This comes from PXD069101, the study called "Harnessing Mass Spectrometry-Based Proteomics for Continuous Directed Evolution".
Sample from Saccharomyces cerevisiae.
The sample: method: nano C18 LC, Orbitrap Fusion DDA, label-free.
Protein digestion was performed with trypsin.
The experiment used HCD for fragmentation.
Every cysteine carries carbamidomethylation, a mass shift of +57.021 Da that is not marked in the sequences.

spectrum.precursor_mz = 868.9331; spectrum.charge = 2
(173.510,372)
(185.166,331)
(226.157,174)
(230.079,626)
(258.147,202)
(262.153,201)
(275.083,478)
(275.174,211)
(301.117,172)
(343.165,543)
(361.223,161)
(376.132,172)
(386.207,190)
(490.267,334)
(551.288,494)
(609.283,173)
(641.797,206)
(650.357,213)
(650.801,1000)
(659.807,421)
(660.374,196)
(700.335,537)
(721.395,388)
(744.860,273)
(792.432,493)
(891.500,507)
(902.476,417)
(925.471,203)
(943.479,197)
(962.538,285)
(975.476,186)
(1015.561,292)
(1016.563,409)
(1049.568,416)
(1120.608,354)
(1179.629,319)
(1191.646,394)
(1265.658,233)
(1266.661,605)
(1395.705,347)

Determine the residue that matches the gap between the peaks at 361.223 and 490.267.
Taking the difference yields 129.044, in agreement with glutamate (E), residue mass 129.043.

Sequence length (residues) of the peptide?
It has 15 residues.

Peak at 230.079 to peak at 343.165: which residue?
The match is leucine or isoleucine (L/I): gap 113.086, residue mass 113.084.

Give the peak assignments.
y2 (262.153) | y3 (361.223) | y4 (490.267) | y6 (660.374) | y8 (902.476) | y9 (1015.561) | y11 (1265.658) | b2 (230.079) | b3 (343.165) | y7-NH3 2+ (386.207)

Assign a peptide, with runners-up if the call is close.
NDLESYLNQAVEVSR
Assignment confidence: 99%
Alternatives: nothing close

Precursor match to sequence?
The calculated m/z equals 868.9261; accordingly, the error equals +8.0 ppm.

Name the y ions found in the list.
y2, y3, y4, y6, y8, y9 and y11.